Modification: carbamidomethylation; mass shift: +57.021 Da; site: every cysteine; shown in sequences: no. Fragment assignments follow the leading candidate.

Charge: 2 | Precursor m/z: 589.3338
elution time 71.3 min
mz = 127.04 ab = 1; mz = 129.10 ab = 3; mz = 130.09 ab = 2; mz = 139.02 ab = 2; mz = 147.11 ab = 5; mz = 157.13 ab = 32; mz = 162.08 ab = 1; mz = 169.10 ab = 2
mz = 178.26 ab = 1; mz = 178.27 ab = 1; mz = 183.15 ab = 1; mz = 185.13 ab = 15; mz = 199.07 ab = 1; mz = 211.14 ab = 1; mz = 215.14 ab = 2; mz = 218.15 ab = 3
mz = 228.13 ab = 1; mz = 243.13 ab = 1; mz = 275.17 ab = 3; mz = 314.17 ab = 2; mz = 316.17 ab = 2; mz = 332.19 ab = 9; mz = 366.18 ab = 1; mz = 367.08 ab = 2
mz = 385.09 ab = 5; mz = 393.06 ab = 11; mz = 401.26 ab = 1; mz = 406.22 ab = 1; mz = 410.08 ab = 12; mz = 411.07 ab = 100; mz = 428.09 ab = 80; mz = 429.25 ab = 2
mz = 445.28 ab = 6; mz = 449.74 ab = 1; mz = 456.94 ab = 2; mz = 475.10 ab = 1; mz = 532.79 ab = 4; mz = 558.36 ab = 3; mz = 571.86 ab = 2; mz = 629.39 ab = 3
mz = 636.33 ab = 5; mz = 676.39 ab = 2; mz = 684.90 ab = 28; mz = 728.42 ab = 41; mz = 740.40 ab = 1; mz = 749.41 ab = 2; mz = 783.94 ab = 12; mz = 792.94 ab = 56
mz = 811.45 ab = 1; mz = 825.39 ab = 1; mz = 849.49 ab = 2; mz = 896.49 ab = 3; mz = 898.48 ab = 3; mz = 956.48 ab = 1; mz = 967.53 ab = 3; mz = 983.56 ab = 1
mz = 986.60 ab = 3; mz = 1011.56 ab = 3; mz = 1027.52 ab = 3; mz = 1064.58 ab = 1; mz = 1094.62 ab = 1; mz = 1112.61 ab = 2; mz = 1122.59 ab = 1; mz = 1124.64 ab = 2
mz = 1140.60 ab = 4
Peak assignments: 147.11 = y1+, 636.33 = y6+, 749.41 = y7+, 896.49 = y8+, 967.53 = y9+, 1064.58 = y10+, 532.79 = y10++, 211.14 = b2+, 429.25 = b4+, 129.10 = y1-H2O+, 130.09 = y1-NH3+, 183.15 = a2+, 401.26 = a4+
Assignment: IPAFLPFSTGK, 90%
Chemical formula: C58H88N12O14
Theoretical neutral mass: 1176.6543 Da
Cleavages seen: 6 of 10
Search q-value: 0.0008
Protein's organism: Mus musculus
Observed mass: 1176.653 Da

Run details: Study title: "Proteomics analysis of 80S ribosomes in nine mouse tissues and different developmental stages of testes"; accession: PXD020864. Sample from Mus musculus. The sample: material: liver; time: adult; extract: 80S ribosome (monosome) proteins. The proteins were cleaved with trypsin. Spectra from Orbitrap Fusion Lumos, fragmentation method HCD.